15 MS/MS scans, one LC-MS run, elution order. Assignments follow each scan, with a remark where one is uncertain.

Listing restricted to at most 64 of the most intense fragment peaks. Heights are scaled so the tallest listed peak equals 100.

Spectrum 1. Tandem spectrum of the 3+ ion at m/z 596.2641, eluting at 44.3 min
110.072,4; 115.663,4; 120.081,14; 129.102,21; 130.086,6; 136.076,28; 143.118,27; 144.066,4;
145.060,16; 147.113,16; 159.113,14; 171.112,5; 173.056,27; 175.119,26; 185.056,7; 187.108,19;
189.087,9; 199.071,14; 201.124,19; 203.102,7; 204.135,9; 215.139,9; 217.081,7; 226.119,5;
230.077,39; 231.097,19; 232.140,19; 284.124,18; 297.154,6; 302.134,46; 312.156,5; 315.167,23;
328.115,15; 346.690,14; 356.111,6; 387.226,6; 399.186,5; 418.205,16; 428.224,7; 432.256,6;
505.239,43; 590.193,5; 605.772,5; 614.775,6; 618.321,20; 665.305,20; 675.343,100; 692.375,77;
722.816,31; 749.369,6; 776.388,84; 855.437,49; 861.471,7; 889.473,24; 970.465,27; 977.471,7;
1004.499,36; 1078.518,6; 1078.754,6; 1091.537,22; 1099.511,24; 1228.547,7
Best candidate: N(+0.98)GGIDTEEDYPYKER
Reliability: probable, 90%
Fragment annotation:
imm(Y)	136.076
internal GI-CO	143.118
a2	145.060
internal GI	171.112
b2	173.056
y1	175.119
internal DT-CO	189.087
internal DT-H2O	199.071
internal TE-CO	203.102
internal DT	217.081
b3	230.077
internal TE	231.097
y5(2+)	346.690
y6(2+)	428.224
y3	432.256
y9-H2O(2+)	605.772
y9(2+)	614.775
y10(2+)	665.305
y5-NH3	675.343
y5	692.375
y11(2+)	722.816
y6	855.437
y7	970.465
y8	1099.511
y9	1228.547

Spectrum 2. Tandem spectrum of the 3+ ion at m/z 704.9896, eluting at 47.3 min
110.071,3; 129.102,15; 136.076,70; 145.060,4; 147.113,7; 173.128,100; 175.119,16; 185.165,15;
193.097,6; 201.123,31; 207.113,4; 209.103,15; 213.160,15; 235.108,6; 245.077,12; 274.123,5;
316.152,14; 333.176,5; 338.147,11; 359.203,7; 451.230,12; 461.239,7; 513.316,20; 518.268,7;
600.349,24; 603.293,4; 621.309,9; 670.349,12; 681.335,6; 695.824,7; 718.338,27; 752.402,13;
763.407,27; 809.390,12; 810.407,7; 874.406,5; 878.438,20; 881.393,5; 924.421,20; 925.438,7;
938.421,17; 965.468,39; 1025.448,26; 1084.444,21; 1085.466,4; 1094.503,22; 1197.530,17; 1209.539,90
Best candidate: AHELSTLN(+0.98)GYSGYGAEQGEK isolated at M+1
Reliability: probable, 90%
Fragment annotation:
imm(H)	110.071
y1-H2O	129.102
imm(Y)	136.076
y1	147.113
b2	209.103
y3-NH3	316.152
y3	333.176
b3	338.147
b4	451.230
y4	461.239
b6-H2O	621.309
y7	718.338
b7	752.402
y8	881.393
y9	938.421
y10	1025.448

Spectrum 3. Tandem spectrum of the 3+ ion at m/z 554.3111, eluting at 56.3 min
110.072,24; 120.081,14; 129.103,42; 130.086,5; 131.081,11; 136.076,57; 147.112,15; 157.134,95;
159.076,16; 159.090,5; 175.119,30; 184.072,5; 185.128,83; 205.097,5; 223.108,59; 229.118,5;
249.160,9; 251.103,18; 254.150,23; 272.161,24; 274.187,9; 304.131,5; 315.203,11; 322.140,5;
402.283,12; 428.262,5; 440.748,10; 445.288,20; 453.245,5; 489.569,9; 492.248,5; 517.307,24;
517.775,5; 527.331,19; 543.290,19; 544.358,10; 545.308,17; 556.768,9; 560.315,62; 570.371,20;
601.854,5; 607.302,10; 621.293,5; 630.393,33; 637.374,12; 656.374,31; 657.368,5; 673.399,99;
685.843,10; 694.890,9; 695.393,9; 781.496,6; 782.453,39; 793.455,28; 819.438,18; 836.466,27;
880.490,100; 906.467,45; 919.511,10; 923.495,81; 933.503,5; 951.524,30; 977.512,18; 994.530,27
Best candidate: GTLDAIGLHPDGPIKR isolated at M+1
Reliability: secure, 99%
Fragment annotation:
imm(H)	110.072
a2	131.081
b2	159.076
y1	175.119
b3-H2O	254.150
b3	272.161
y10(2+)	545.308
y5	570.371
y11(2+)	601.854
y12(2+)	637.374
y13(2+)	694.890
y13(2+) isotope	695.393
y7	782.453
y8	919.511

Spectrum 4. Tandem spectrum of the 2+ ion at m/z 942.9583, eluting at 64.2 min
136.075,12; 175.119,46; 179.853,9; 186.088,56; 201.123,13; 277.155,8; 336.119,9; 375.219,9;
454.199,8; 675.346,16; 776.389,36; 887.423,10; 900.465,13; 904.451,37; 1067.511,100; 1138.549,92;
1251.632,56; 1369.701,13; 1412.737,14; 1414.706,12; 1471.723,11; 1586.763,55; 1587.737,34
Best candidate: ANLN(+0.98)GYLAYQTGQSLDR
Reliability: probable, 90%
Fragment annotation:
imm(Y)	136.075
y1	175.119
b2	186.088
internal SL	201.123
internal YL	277.155
internal N(+0.98)GY	336.119
b5-NH3	454.199
y6	675.346
y7	776.389
y8-NH3	887.423
y8	904.451
y9	1067.511
y10	1138.549
y11	1251.632
y12	1414.706
y13	1471.723
y14	1586.763

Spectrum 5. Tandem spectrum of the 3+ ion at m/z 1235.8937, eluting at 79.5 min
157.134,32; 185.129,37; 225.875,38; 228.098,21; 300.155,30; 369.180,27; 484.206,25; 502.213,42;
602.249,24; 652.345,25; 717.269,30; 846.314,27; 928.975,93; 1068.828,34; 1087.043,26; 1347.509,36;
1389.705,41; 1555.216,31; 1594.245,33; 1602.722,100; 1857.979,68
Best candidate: LADSDPPEYDDEWGN(+0.98)GSPGVDVSGEEDEKLLELK
Reliability: uncertain, 45%
Other possibilities: LADSDPPEYDDEWGNGSPGVDVSGEEDEKLLELK isolated at M+1 (outside chance, 15%)
A deamidated peptide is hard to tell from a heavier isotope of the unmodified one.
Fragment annotation, taking the likeliest candidate:
a2	157.134
b2	185.129
b3	300.155
b4-H2O	369.180
b5-H2O	484.206
b5	502.213
internal PPEYDD	717.269
y17(2+)	928.975
b12	1347.509
y12	1389.705
y29(2+)	1602.722

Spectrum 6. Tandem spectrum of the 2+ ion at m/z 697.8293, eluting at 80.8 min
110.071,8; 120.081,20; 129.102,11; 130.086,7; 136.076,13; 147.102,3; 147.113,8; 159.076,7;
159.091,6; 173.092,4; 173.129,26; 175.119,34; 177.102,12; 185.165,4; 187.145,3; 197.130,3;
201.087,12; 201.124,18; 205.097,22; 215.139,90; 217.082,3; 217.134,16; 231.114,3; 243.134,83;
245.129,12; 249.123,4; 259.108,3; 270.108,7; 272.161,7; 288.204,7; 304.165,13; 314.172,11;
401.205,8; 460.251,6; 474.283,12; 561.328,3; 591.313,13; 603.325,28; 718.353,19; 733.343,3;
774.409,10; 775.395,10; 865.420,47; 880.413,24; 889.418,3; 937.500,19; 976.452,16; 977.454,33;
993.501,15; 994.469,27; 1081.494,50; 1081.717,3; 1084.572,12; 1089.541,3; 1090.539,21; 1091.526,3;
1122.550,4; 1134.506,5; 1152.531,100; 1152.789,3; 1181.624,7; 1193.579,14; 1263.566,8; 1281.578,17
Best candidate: LEASEFDEWIR
Reliability: favoured, 75%
Fragment annotation:
imm(F)	120.081
internal AS	159.076
imm(W)	159.091
internal EA-CO	173.092
y1	175.119
internal EA	201.087
a2	215.139
internal SE	217.082
b2	243.134
y2	288.204
b3	314.172
b4	401.205
y3	474.283
y4	603.325
y5	718.353
y6	865.420
y7-H2O	976.452
y7	994.469
y8	1081.494
y9	1152.531
y10-H2O	1263.566
y10	1281.578

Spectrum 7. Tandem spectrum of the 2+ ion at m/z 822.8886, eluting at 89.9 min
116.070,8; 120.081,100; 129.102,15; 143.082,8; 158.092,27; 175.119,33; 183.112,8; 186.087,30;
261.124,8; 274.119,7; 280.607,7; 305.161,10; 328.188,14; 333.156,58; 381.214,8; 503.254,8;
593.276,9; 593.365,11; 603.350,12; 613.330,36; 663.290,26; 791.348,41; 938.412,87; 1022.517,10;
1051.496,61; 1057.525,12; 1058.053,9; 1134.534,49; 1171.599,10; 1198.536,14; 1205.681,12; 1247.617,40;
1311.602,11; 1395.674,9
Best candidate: NAFLM(+15.99)LFQC(+57.02)AQER isolated at M+1
Reliability: secure, 99%
Fragment annotation:
imm(F)	120.081
a2	158.092
y1	175.119
b2	186.087
internal LM(+15.99)	261.124
a3	305.161
b3	333.156
y4	503.254
b5	593.276
y5	663.290
y6	791.348
y7	938.412
y8	1051.496
y9-CH4SO	1134.534
y9	1198.536
y10-CH4SO	1247.617
y10	1311.602

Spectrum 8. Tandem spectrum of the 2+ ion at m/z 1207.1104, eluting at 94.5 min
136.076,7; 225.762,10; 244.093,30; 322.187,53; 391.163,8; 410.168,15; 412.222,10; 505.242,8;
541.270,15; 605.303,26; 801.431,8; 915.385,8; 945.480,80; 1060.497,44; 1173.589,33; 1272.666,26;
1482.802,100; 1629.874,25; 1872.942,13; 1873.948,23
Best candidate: ENPSINEFPIVLN(+0.98)GSPVPADFR
Reliability: secure, 99%
Fragment annotation:
b2	244.093
y2	322.187
internal NEF	391.163
b4-H2O	410.168
internal NPSI	412.222
b5	541.270
y5	605.303
y7	801.431
y9	945.480
y10	1060.497
y11	1173.589
y12	1272.666
y14	1482.802
y15	1629.874
y17	1872.942
y17 isotope	1873.948

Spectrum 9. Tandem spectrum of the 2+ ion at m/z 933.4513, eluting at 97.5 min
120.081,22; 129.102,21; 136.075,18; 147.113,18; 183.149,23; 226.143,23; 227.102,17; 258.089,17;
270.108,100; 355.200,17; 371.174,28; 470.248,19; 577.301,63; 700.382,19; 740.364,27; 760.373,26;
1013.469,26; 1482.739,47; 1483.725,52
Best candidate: DGPLPC(+57.02)LVWSYPGEFK isolated at M+1
Reliability: probable, 90%
Fragment annotation:
imm(F)	120.081
y1-H2O	129.102
imm(Y)	136.075
y1	147.113
internal PC(+57.02)	258.089
b3	270.108
internal LPC(+57.02)	371.174
y5	577.301
y6	740.364
y8	1013.469

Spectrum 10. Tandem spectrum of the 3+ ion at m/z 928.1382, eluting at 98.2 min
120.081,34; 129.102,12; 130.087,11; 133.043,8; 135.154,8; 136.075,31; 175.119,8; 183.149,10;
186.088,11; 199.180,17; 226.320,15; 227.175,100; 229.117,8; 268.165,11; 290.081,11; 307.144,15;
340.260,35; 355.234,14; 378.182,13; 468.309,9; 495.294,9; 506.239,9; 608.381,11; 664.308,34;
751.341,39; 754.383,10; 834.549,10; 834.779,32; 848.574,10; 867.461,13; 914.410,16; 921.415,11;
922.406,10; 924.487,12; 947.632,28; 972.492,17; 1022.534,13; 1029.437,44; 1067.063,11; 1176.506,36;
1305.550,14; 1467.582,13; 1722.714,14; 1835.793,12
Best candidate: ILILGAGPIVIGQAC(+57.02)EFDYSGTQAC(+57.02)K isolated at M+1
Reliability: secure, 98%
Fragment annotation:
imm(F)	120.081
y1-H2O	129.102
y1-NH3	130.087
imm(C(cam))	133.043
imm(Y)	136.075
internal GQ	186.088
a2	199.180
b2	227.175
internal GPI	268.165
internal C(+57.02)E	290.081
y2	307.144
b3	340.260
internal ILGA	355.234
y3	378.182
y4	506.239
internal PIVIGQ	608.381
y6	664.308
y7	751.341
b9	848.574
y8	914.410
b10	947.632
y9	1029.437
y10	1176.506
y11	1305.550

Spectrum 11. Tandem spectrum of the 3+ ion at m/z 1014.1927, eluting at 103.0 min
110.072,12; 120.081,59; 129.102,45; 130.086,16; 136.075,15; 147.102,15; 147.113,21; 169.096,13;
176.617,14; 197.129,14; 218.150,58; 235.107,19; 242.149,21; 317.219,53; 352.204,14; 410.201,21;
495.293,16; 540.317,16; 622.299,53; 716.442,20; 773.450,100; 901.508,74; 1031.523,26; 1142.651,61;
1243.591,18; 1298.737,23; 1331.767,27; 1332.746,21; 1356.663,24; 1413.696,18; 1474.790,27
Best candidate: AGLANLYQEASM(+15.99)LSFEGVQIQGAQSIVAK isolated at M+1
Reliability: probable, 90%
Fragment annotation:
imm(F)	120.081
y1-H2O	129.102
y1-NH3	130.086
imm(Y)	136.075
y1	147.113
y2	218.150
internal SF	235.107
b3	242.149
y3	317.219
b5-NH3	410.201
b6	540.317
y8	773.450
y9	901.508
b10	1031.523
y11	1142.651
y13	1298.737

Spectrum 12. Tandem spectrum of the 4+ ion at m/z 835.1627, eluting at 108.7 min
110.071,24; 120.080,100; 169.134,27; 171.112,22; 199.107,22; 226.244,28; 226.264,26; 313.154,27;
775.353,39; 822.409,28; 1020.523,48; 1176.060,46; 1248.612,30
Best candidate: IGSESSVDLVTIAQAM(+15.99)HWFDLPTFYEHVK isolated at M+1
Reliability: uncertain, 55%
Fragment annotation:
imm(H)	110.071
imm(F)	120.080
b2	171.112
internal PT	199.107
b8	775.353
y6	822.409
y8	1020.523
y10	1248.612

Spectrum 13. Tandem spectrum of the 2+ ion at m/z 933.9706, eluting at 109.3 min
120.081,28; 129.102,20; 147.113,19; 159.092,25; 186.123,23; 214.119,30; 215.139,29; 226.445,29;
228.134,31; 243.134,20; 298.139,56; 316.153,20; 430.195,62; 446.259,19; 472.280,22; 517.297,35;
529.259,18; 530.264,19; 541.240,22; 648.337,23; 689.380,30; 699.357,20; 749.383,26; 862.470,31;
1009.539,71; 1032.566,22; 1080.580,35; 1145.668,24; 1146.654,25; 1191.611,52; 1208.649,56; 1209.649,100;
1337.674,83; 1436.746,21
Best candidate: DSINVEQAFLTMAGEIK isolated at M+1
Reliability: secure, 99%
Fragment annotation:
imm(F)	120.081
y1-H2O	129.102
y1	147.113
internal NV-CO	186.123
internal NV	214.119
internal LT	215.139
internal IN	228.134
internal EI	243.134
b3-H2O	298.139
b3	316.153
b4	430.195
y4	446.259
y5	517.297
b5	529.259
b5 isotope	530.264
y6	648.337
y7	749.383
y8	862.470
y9	1009.539
y10	1080.580
y11-NH3	1191.611
y11	1208.649
y11 isotope	1209.649
y12	1337.674
y13	1436.746

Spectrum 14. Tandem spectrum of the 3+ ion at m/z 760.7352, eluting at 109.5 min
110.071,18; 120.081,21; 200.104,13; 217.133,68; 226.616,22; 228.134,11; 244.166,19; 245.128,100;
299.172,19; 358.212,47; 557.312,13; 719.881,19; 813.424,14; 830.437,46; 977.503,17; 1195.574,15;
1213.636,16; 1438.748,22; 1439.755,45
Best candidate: PFLAQVWPGAVHFPDFLNPK
Reliability: probable, 90%
Fragment annotation:
imm(H)	110.071
imm(F)	120.081
internal AQ	200.104
a2	217.133
internal QV	228.134
y2	244.166
b2	245.128
internal AQV	299.172
b3	358.212
b5	557.312
y13(2+)	719.881
y7-NH3	813.424
y7	830.437
y8	977.503
y10	1213.636
y13	1438.748

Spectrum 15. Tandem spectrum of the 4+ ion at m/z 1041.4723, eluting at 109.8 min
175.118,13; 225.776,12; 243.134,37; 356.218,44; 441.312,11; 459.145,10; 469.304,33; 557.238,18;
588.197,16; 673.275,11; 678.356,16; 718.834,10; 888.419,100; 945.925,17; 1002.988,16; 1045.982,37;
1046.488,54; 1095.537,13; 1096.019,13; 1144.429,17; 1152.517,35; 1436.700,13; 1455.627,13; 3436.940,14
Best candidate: IELLIDPGTWDPMDEDMVSLDPIEFHSEEEPYKDR isolated at M+2
Reliability: probable, 90%
Fragment annotation:
y1	175.118
b2	243.134
b3	356.218
b4	469.304
internal PGTWD	557.238
internal PMDED	588.197
y5	678.356
y11(2+)	718.834
y14(2+)	888.419
y15(2+)	945.925
y17(2+)	1045.982
y17(2+) isotope	1046.488
y18(2+)	1095.537
y9	1152.517

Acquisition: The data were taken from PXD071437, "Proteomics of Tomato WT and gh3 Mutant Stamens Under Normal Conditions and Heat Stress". The sample was taken from Solanum lycopersicum. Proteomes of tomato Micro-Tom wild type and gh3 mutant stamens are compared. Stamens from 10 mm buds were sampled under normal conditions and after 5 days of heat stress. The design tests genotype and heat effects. Sample details: strain: Micro-Tom; material: stamens from 10 mm floral buds. Digest: trypsin. MS/MS acquired on Q Exactive.